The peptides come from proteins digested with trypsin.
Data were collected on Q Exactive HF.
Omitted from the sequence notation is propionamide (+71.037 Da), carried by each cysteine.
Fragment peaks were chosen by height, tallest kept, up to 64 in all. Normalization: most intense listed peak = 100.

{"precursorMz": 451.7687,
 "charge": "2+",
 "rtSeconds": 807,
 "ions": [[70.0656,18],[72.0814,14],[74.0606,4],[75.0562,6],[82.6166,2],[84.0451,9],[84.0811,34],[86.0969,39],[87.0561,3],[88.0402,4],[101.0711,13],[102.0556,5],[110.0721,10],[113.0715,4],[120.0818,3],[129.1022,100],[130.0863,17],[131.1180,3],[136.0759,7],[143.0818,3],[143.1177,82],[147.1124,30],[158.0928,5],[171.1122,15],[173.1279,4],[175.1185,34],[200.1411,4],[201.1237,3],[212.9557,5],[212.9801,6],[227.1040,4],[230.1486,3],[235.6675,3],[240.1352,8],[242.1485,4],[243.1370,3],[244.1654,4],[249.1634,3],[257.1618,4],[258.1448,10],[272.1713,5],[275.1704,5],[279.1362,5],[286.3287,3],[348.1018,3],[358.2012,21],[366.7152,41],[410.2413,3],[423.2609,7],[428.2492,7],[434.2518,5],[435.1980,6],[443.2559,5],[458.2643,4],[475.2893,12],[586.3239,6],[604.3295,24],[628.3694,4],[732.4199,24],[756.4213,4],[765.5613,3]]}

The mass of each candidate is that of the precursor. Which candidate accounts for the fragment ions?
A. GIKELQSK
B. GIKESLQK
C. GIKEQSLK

B

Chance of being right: 99%
Ions assigned: y1-H2O 129.1022; a2 143.1177; y6++ 366.7152; immonium L/I 86.0969; immonium K-NH3 84.0811; y1 147.1124; y6 732.4199; y5 604.3295; y6-NH3++ 358.2012; y1-NH3 130.0863; b2 171.1122; immonium Q 101.0711; y4 475.2893; b5++ 258.1448; immonium E-H2O 84.0451; y7++ 423.2609; b4 428.2492; y5-H2O 586.3239; y2 275.1704; immonium E 102.0556; p-NH3++ 443.2559; int(LQ) 242.1485; b7 756.4213; y2-H2O 257.1618; int(SL-CO) 173.1279; y4-NH3 458.2643; b6 628.3694; b4-H2O 410.2413; int(SL) 201.1237